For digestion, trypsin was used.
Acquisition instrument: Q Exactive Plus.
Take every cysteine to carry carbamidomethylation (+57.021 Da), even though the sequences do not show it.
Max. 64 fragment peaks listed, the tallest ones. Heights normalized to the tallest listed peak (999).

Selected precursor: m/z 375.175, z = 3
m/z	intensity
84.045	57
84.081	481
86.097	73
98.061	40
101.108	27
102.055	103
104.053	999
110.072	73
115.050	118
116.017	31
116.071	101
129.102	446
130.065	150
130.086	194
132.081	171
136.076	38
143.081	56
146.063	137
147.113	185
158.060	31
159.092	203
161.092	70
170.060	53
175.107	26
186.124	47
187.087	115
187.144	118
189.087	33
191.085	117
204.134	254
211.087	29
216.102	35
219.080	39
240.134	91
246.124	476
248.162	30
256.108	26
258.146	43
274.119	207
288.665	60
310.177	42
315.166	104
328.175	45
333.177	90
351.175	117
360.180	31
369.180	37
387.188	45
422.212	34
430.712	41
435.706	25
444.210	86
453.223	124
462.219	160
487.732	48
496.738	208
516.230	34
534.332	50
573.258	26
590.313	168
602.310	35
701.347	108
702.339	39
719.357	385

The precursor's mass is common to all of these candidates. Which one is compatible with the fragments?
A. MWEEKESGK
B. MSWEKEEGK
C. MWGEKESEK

Candidate B. The counts of b and y ions that match are 3 for A, 10 for B and 2 for C.

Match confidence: 99%
Interpreted peaks: y1 147.113 | y2 204.134 | y3 333.177 | y4 462.219 | y5 590.313 | y6 719.357 | y6++ 360.180 | y7++ 453.223 | y8++ 496.738 | b2 219.080 | y1-H2O 129.102 | y1-NH3 130.086 | y2-H2O 186.124 | y3-H2O 315.166 | y4-H2O 444.210 | y6-H2O 701.347 | y6-H2O++ 351.175 | y8-H2O++ 487.732 | a2 191.085 | internal-EK-H2O 240.134 | internal-SW-CO 246.124 | internal-SW-H2O 256.108 | internal-EK 258.146 | internal-SW 274.119 | internal-EKE 387.188 | internal-EKEE 516.230 | immonium E-H2O 84.045 | immonium K-NH3 84.081 | immonium K 101.108 | immonium E 102.055 | immonium M 104.053 | immonium W 159.092